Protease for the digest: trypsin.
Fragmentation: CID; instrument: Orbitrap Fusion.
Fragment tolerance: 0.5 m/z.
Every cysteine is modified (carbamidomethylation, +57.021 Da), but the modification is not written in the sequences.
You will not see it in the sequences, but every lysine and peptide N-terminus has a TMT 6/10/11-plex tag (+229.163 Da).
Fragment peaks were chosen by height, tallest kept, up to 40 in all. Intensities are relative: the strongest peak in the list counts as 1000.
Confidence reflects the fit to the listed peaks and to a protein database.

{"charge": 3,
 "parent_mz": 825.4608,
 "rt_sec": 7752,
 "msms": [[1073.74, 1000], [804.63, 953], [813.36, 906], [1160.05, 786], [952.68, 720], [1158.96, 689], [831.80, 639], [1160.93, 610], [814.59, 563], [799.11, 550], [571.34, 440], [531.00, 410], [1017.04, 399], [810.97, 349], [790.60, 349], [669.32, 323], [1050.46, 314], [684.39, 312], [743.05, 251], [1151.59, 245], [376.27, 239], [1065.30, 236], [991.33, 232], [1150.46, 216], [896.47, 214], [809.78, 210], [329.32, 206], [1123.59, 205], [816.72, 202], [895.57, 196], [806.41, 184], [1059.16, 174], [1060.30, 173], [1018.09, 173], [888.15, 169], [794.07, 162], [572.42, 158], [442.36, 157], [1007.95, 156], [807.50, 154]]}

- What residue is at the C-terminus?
  Lysine, written K.

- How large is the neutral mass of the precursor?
  The value is 2473.361 Da, the product of (m/z − 1.00728) and 3.

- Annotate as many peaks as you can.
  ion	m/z
y1	376.27
y7(2+)	531.00
y9(2+)	669.32
y12(2+)	831.80
y14(2+)	952.68
y15(2+)	1017.04
y16(2+)	1073.74
b1	329.32
b2	442.36
b3	571.34
b4	684.39
b5	813.36
b12(2+)	794.07
b16(2+)	1050.46
y15-H2O(2+)	1007.95
b3 13C	572.42

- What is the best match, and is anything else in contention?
  1) VLELEPNNFEATNELRK (99%)

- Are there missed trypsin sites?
  1; cleavage was missed after R16.

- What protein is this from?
  RNA polymerase II-associated protein 3 (RPAP3, Q9H6T3), residues 227 to 243.

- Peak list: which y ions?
  y1, y7, y9, y12, y14, y15 and y16.

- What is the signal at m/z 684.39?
  The ion b4 gives the peak at m/z 684.39; it corresponds to the first 4 residues (VLEL), charge 1+.